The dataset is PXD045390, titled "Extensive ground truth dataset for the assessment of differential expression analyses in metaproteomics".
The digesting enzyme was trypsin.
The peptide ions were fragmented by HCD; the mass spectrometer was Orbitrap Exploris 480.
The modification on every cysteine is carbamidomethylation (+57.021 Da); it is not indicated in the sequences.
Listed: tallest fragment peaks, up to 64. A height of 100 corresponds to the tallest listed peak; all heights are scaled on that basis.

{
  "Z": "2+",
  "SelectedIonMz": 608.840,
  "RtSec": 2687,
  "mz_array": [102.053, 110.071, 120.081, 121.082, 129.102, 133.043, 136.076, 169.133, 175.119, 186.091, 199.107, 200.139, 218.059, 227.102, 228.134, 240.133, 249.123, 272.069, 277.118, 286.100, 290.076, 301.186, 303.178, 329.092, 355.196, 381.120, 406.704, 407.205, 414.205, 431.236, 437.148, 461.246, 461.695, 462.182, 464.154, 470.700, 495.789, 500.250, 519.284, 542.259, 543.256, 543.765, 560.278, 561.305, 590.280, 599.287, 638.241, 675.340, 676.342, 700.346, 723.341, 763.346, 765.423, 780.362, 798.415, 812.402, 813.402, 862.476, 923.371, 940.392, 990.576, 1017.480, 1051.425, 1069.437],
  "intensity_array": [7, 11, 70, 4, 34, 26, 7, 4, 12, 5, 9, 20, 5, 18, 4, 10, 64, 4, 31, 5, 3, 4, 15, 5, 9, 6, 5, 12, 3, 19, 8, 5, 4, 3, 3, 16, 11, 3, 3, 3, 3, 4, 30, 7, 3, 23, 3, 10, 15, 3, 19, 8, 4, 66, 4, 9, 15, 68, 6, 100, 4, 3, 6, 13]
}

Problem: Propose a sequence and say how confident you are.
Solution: {"PEKPFVTSGVR": 0.99}

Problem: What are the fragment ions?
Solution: y1 (175.12), y5 (519.28), y7 (765.42), y8 (862.48), y9 (990.58), y9 2+ (495.79), b2 (227.10), b3 (355.20), a2 (199.11), imm(E) (102.05), imm(F) (120.08), imm(F) M+1 (121.08)

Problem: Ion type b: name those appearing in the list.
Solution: b2 and b3.

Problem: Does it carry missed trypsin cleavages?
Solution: The peptide contains none.

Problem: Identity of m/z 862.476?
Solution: The peak at m/z 862.476 belongs to y8, i.e. the last 8 residues (PFVTSGVR), charge 1+.

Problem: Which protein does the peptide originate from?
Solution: Serine hydroxymethyltransferase (glyA, Q1MIU5, Rhizobium johnstonii), residues 358 to 368; it is shared, with other genes numbering 1.